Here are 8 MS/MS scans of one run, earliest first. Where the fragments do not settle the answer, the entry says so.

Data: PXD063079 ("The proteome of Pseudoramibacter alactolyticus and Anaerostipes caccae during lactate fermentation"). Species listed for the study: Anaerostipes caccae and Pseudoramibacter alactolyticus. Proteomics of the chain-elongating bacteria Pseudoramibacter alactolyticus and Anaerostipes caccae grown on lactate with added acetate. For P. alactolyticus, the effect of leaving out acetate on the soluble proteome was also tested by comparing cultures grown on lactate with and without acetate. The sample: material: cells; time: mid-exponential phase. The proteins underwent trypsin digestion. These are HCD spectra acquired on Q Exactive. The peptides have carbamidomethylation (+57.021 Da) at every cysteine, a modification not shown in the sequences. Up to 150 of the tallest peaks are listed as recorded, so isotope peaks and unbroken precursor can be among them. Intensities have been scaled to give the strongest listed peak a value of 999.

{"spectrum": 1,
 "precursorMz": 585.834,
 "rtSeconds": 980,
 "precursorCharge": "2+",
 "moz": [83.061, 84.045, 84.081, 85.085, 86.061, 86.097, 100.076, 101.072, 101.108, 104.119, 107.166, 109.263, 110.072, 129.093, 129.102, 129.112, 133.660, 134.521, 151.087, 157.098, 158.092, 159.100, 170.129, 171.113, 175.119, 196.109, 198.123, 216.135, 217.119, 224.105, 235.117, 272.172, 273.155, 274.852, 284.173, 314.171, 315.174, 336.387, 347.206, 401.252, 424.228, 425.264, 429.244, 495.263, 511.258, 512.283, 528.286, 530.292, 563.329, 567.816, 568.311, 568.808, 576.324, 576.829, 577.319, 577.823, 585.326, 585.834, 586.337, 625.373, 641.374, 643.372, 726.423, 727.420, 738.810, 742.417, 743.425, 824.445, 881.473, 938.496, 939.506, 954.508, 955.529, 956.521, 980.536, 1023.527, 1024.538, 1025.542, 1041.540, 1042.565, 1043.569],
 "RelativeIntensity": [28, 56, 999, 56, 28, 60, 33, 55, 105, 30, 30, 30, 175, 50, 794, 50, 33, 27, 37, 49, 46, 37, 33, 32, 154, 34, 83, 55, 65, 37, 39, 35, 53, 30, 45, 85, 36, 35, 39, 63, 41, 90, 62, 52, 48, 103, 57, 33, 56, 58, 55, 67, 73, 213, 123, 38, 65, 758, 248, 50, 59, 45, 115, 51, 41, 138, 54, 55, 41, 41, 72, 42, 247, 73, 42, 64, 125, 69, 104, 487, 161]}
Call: KSGGVTISH(ox)LR
How sure: medium
Marked peaks: 84.081: immonium K-NH3, 129.102: int. GV-CO, 585.834: parent++, 1042.565: y10, 586.337: parent++ M+1, 955.529: y9, 576.829: parent-H2O++, 110.072: immonium H, 1043.569: y10 M+1, 175.119: y1, 742.417: y6, 577.319: parent-NH3++, 101.108: a1, 512.283: b6-H2O, 198.123: b2-H2O, 401.252: a5, 429.244: b5, 86.097: immonium L/I, 641.374: y5, 528.286: y4, 85.085: immonium K-NH3 M+1, 216.135: b2, 743.425: y6 M+1, 273.155: b3, 129.112: immonium R, 157.098: int. GV, 511.258: y4-NH3, 158.092: y1-NH3, 643.372: b7, 881.473: y8-NH3, 938.496: y9-NH3, 424.228: y3-NH3, 577.823: parent-NH3++ M+1, 530.292: b6

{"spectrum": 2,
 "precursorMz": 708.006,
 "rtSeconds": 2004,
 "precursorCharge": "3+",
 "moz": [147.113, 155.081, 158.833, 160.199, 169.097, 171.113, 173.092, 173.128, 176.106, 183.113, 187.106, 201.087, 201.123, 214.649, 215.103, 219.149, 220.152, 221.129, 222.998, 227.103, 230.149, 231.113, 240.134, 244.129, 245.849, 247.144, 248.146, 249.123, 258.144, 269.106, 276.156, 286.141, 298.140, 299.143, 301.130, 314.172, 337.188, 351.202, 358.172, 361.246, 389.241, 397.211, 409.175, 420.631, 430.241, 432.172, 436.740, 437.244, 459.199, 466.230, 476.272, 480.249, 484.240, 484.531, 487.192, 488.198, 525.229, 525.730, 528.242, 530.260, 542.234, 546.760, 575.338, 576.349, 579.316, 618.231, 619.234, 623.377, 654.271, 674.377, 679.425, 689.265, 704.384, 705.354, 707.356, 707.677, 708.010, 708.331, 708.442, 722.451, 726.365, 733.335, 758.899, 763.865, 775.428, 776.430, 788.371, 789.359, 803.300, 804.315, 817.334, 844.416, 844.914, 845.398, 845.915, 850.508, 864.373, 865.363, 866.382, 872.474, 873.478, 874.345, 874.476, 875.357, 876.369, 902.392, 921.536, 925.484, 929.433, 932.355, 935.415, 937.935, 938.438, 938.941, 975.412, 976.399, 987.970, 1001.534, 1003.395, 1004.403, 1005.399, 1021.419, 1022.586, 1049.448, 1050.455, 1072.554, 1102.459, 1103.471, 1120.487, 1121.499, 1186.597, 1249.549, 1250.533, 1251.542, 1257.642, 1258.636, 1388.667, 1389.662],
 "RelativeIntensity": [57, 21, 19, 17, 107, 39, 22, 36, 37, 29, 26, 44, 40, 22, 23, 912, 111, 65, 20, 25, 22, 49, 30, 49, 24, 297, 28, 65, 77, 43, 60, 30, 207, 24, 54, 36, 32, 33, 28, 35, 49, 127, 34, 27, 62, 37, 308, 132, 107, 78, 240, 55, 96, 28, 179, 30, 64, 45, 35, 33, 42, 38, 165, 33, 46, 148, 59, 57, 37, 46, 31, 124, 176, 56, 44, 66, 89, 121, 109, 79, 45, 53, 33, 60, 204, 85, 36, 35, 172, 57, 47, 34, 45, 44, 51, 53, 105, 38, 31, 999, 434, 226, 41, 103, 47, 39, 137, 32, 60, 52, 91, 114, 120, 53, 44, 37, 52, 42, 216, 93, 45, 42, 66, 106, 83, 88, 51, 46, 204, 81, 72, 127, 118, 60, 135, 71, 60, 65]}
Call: FVADYHMANAEPAEVSIEK as its M+1 isotope
How sure: high
Marked peaks: 872.474: y8, 219.149: a2, 873.478: y8 M+1, 436.740: y8++, 247.144: b2, 476.272: y4, 298.140: int. AEP, 1120.487: b10, 775.428: y7, 487.192: int. ADYH, 704.384: y6, 575.338: y5, 1257.642: y12, 437.244: y8++ M+1, 397.211: int. PAEV, 1249.549: b11, 938.438: y17++ M+1, 937.935: y17++, 220.152: a2 M+1, 459.199: b8-H2O++, 169.097: int. PA, 1049.448: b9, 864.373: b7, 484.240: int. PAEVS, 935.415: b8, 1072.554: y10, 776.430: y7 M+1, 1050.455: b9 M+1, 1121.499: b10 M+1, 258.144: y2-H2O, 1186.597: y11, 1258.636: y12 M+1, 1389.662: y13 M+1, 525.229: b9++, 276.156: y2, 1388.667: y13, 929.433: y17-NH3++, 147.113: y1, 301.130: int. YH, 938.941: y17++ M+2, 733.335: b6, 1102.459: b10-H2O, 389.241: y3, 1103.471: b10-H2O M+1, 525.730: b9++ M+1, 844.914: y15++, 201.087: int. AE, 269.106: int. HM, 1001.534: y9, 874.476: y8 M+2, 201.123: int. SI, 171.113: int. VA, 432.172: int. YHM, 173.128: int. SI-CO, 286.141: int. VAD, 488.198: int. ADYH M+1, 183.113: int. SI-H2O, 248.146: b2 M+1, 227.103: int. EP, 299.143: int. AEP M+1, 173.092: int. AE-CO

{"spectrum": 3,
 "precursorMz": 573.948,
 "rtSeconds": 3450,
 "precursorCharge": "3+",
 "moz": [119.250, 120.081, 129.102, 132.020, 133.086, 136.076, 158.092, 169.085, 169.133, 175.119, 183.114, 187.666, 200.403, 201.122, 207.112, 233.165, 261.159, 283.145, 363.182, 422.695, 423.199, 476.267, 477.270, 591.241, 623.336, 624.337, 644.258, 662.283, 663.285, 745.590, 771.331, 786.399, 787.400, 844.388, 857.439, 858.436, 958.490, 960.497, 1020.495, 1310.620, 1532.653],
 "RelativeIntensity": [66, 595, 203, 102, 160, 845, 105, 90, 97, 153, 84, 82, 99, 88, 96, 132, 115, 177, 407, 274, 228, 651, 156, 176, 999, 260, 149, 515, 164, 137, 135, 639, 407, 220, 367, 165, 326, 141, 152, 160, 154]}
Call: SPN(deam)GAYAVTAYFIMGR as its M+1 isotope
How sure: fairly high
Marked peaks: 623.336: y5, 136.076: immonium Y, 476.267: y4, 786.399: y6, 120.081: immonium F, 662.283: b7, 363.182: y3, 787.400: y6 M+1, 857.439: y7, 958.490: y8, 624.337: y5 M+1, 844.388: b9-H2O, 591.241: b6, 858.436: y7 M+1, 663.285: b7 M+1, 477.270: y4 M+1, 175.119: y1, 233.165: int. FI-CO, 261.159: int. FI, 158.092: y1-NH3, 201.122: int. VT, 183.114: int. VT-H2O

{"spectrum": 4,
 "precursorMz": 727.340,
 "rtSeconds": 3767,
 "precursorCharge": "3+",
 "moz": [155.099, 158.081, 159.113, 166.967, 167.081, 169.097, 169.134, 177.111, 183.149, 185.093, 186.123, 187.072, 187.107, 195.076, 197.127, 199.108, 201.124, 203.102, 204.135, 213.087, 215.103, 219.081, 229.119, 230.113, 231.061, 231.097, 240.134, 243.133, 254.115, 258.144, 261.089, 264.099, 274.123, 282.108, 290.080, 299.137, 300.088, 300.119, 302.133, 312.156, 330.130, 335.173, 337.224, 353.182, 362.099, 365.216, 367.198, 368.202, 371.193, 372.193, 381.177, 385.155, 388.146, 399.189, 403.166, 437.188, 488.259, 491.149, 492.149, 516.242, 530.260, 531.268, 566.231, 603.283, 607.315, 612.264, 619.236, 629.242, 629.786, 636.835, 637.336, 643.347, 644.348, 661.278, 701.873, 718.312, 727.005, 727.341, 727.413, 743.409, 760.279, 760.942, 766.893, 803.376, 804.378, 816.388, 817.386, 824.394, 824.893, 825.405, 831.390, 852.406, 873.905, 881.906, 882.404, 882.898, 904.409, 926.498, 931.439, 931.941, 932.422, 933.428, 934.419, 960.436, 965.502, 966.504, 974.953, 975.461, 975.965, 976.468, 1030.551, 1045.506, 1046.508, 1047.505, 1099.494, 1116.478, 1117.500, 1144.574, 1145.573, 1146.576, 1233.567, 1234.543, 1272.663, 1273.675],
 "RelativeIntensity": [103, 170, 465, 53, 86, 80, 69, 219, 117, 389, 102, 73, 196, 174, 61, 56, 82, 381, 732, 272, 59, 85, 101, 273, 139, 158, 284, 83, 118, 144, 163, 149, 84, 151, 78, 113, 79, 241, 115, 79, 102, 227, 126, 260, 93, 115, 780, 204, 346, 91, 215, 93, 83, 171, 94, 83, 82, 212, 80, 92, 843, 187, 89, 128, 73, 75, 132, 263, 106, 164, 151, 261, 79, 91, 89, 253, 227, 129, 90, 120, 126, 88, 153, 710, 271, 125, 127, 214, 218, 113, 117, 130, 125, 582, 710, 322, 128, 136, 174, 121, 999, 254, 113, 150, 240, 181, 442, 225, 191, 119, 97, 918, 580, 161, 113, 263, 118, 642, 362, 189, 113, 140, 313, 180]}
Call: ETSVDDMEKVLECIYYGK as its M+1 isotope
How sure: high
Marked peaks: 932.422: y7, 1045.506: y8, 530.260: y4, 367.198: y3, 204.135: y2, 803.376: y6, 882.404: y14++ M+1, 1144.574: y9, 881.906: y14++, 1046.508: y8 M+1, 974.953: y16++, 203.102: a2, 1145.573: y9 M+1, 882.898: y14++ M+2, 1272.663: y10, 240.134: int. EK-H2O, 213.087: b2-H2O, 804.378: y6 M+1, 1116.478: b10-H2O, 629.242: b6-H2O, 643.347: y5, 933.428: y7 M+1, 300.119: b3-H2O, 727.005: parent+++, 975.461: y16++ M+1, 824.893: y13++ M+1, 824.394: y13++, 368.202: y3 M+1, 187.107: y2-NH3, 975.965: y16++ M+2, 1146.576: y9 M+2, 531.268: y4 M+1, 1273.675: y10 M+1, 931.439: y15++, 399.189: b4-H2O, 636.835: y10++, 261.089: int. ME, 1047.505: y8 M+2, 231.097: b2, 637.336: y10++ M+1, 258.144: int. EK, 231.061: int. DD, 727.341: parent+++ M+1, 760.279: b7-H2O, 931.941: y15++ M+1, 976.468: y16++ M+3, 302.133: int. SVD, 186.123: y2-H2O, 330.130: int. VDD, 403.166: int. LEC, 385.155: int. LEC-H2O, 362.099: int. DDM, 566.231: int. ECIY, 274.123: int. CI, 243.133: int. LE, 437.188: int. CIY, 644.348: y5 M+1, 290.080: int. EC, 215.103: int. VD

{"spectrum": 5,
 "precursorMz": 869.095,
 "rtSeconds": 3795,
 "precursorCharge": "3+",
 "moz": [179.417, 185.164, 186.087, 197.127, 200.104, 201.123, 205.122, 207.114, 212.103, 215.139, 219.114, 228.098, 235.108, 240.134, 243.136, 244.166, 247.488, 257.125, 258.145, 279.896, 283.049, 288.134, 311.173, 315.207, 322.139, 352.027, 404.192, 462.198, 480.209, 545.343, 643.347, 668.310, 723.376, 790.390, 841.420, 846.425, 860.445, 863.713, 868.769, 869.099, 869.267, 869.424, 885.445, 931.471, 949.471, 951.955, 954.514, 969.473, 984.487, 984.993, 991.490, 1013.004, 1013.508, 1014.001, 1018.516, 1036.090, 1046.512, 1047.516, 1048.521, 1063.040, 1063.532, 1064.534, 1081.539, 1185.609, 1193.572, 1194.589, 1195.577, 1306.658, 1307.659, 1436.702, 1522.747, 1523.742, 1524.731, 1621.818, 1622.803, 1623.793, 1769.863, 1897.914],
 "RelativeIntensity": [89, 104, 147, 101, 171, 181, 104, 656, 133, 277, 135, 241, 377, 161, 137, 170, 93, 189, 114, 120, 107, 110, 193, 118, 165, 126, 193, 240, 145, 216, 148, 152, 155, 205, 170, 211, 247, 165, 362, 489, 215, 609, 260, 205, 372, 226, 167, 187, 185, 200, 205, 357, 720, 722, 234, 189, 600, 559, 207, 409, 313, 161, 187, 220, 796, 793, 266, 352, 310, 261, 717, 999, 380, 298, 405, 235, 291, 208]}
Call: AYSSAVGAGAFVSEIFGEEADELRK as its M+2 isotope
How sure: high
Marked peaks: 1523.742: y13 M+1, 1193.572: y10, 1014.001: y19++ M+2, 1013.508: y19++ M+1, 1522.747: y13, 207.114: a2, 1046.512: y9, 1047.516: y9 M+1, 235.108: b2, 1013.004: y19++, 1306.658: y11, 1307.659: y11 M+1, 1621.818: y14, 860.445: y7, 462.198: b5-H2O, 545.343: y4, 1048.521: y9 M+2, 790.390: y23+++, 984.993: y18++ M+1, 257.125: int. GAGA, 1081.539: b12, 984.487: y18++, 200.104: int. AGA, 322.139: b3, 240.134: int. SAV-H2O, 643.347: y5-NH3, 186.087: int. GAG, 480.209: b5, 258.145: int. SAV

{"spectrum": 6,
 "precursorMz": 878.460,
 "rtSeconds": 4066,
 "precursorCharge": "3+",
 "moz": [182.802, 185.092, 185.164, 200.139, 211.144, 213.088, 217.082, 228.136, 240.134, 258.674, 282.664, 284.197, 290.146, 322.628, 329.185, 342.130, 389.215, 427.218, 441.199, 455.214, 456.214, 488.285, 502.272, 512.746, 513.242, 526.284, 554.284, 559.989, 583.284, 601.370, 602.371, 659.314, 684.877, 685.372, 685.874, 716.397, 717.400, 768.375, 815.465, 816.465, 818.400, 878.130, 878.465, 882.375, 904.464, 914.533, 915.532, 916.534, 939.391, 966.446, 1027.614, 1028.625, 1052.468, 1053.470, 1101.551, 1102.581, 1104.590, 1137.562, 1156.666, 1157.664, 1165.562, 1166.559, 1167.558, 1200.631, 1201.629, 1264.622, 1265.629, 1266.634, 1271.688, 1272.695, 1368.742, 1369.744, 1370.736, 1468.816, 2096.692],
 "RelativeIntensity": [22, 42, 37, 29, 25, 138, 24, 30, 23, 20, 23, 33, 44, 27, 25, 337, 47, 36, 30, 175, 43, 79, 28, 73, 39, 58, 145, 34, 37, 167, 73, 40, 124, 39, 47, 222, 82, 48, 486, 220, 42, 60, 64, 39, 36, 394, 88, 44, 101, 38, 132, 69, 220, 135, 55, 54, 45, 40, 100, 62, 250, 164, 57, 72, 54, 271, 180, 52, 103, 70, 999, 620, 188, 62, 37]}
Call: AKEYM(ox)DQGLLVPDELVVDLVVDR as its M+1 isotope
How sure: high
Marked peaks: 1368.742: y12, 1369.744: y12 M+1, 815.465: y7, 914.533: y8, 342.130: int. PDE, 1264.622: b11, 1165.562: b10, 716.397: y6, 816.465: y7 M+1, 1052.468: b9, 1370.736: y12 M+2, 1265.629: b11 M+1, 455.214: int. PDEL, 601.370: y5, 1166.559: b10 M+1, 554.284: int. PDELV, 213.088: int. PD, 1053.470: b9 M+1, 1027.614: y9, 684.877: y12++, 1271.688: y11, 939.391: b8, 1156.666: y10, 915.532: y8 M+1, 717.400: y6 M+1, 488.285: y4, 602.371: y5 M+1, 1200.631: b11-CH4SO, 1272.695: y11 M+1, 1028.625: y9 M+1, 878.465: parent+++ M+1, 1157.664: y10 M+1, 878.130: parent+++, 1167.558: b10 M+2, 1201.629: b11-CH4SO M+1, 1266.634: b11 M+2, 389.215: y3, 685.874: y12++ M+2, 290.146: y2, 916.534: y8 M+2, 456.214: int. PDEL M+1, 185.092: int. PD-CO, 1137.562: a10, 685.372: y12++ M+1, 882.375: b7, 583.284: b10++, 284.197: int. GLL, 441.199: int. VPDE, 200.139: b2, 329.185: b3

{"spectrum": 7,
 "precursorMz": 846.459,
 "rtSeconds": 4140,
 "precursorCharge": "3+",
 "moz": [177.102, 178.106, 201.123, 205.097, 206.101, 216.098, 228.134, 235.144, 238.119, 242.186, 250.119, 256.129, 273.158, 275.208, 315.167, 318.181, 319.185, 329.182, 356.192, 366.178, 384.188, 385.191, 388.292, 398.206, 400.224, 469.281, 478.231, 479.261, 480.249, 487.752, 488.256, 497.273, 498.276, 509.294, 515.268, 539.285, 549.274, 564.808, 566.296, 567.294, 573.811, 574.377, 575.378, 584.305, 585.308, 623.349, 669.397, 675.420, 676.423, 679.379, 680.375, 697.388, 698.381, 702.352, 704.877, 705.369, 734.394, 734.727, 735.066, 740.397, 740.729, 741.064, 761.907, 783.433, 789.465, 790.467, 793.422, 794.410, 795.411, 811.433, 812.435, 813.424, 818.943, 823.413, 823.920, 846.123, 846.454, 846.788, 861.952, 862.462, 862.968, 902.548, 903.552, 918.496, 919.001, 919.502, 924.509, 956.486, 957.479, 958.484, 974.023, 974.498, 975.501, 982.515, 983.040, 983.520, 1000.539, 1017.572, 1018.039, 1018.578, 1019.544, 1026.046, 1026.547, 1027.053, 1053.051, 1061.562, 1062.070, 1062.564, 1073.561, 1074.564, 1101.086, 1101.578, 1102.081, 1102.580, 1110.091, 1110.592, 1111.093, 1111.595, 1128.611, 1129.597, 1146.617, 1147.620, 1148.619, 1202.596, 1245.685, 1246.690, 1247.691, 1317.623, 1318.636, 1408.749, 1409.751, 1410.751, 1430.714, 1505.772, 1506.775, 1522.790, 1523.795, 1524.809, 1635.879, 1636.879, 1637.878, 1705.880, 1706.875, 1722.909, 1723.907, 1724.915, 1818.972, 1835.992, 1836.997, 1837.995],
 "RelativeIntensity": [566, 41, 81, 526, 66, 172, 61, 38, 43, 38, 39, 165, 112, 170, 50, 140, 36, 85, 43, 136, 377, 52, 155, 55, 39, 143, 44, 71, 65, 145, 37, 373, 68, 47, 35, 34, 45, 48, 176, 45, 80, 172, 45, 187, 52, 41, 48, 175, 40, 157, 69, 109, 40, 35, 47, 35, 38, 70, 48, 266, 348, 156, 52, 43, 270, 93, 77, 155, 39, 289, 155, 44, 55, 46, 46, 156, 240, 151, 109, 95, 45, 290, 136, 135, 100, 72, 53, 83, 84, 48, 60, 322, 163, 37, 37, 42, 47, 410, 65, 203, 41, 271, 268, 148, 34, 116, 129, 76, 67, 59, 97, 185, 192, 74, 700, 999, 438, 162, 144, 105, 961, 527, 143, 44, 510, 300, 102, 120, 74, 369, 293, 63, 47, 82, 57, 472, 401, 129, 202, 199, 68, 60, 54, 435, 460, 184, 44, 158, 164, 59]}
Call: GFIPASQLSLNYVEDLNTWLKK as its M+1 isotope
How sure: high
Marked peaks: 1110.592: y19++ M+1, 1146.617: y9, 1110.091: y19++, 177.102: a2, 1147.620: y9 M+1, 205.097: b2, 1245.685: y10, 1522.790: y12, 1723.907: y14 M+1, 1111.093: y19++ M+2, 1722.909: y14, 1017.572: y8, 1523.795: y12 M+1, 384.188: int. PASQ, 497.273: int. PASQL, 1408.749: y11, 740.729: y19+++ M+1, 1246.690: y10 M+1, 1409.751: y11 M+1, 902.548: y7, 1026.046: y17++, 789.465: y6, 1026.547: y17++ M+1, 740.397: y19+++, 846.454: parent+++ M+1, 1018.578: y8 M+1, 1635.879: y13, 1636.879: y13 M+1, 1102.081: y19-NH3++ M+1, 584.305: int. PASQLS, 1101.578: y19-NH3++, 1724.915: y14 M+2, 675.420: y5, 574.377: y4, 216.098: int. SQ, 275.208: y2, 256.129: int. PAS, 1836.997: y15 M+1, 1111.595: y19++ M+3, 1835.992: y15, 741.064: y19+++ M+2, 846.123: parent+++, 388.292: y3, 846.788: parent+++ M+2, 1027.053: y17++ M+2, 1128.611: b11, 1148.619: y9 M+2, 318.181: b3, 903.552: y7 M+1, 918.496: y15++, 1524.809: y12 M+2, 1062.070: y18++ M+1, 1061.562: y18++, 861.952: y14++, 1129.597: y9-NH3, 1247.691: y10 M+2, 919.001: y15++ M+1, 1101.086: y19-H2O++, 790.467: y6 M+1, 329.182: int. SQL, 1505.772: y12-NH3, 201.123: int. LS, 573.811: y9++, 1062.564: y18++ M+2, 1102.580: y19-NH3++ M+2, 919.502: y15++ M+2, 1637.878: y13 M+2, 498.276: int. PASQL M+1, 206.101: b2 M+1, 1410.751: y11 M+2, 228.134: int. LN, 1705.880: y14-NH3, 974.023: y16-NH3++, 1837.995: y15 M+2, 1506.775: y12-NH3 M+1, 1706.875: y14-NH3 M+1, 585.308: int. PASQLS M+1, 761.907: y12++, 385.191: int. PASQ M+1, 315.167: int. SLN, 564.808: y9-H2O++, 509.294: y8++, 1000.539: y8-NH3, 704.877: y11++, 575.378: y4 M+1, 1818.972: y15-NH3, 478.231: int. SLNY, 238.119: int. PAS-H2O, 178.106: a2 M+1, 623.349: y10++, 676.423: y5 M+1, 242.186: int. LK, 319.185: b3 M+1, 1053.051: y18-NH3++

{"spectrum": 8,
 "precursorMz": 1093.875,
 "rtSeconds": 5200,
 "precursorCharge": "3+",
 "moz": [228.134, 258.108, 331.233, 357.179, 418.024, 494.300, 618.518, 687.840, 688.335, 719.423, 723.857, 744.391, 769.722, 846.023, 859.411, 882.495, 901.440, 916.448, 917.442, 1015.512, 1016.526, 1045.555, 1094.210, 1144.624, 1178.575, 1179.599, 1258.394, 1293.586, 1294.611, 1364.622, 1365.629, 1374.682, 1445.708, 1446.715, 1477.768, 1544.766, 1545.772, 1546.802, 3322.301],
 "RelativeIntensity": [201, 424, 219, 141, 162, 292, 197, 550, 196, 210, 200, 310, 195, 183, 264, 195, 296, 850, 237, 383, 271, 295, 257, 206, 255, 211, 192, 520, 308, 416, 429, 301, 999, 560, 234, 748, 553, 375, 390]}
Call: NAVLLAHYYVDDAVQEIADYVGDSYYLAK as its M+1 isotope
How sure: high
Marked peaks: 1445.708: b13, 916.448: y8, 1544.766: b14, 1446.715: b13 M+1, 1545.772: b14 M+1, 687.840: b12++, 1293.586: y11, 1365.629: y12 M+1, 258.108: int. QE, 1364.622: y12, 1015.512: y9, 744.391: y6, 1374.682: b12, 901.440: b16++, 1045.555: b9, 494.300: y4, 859.411: y7, 1178.575: y10, 331.233: y3, 719.423: b7, 1144.624: b10, 228.134: int. VQ, 688.335: b12++ M+1, 882.495: b8, 357.179: int. VQE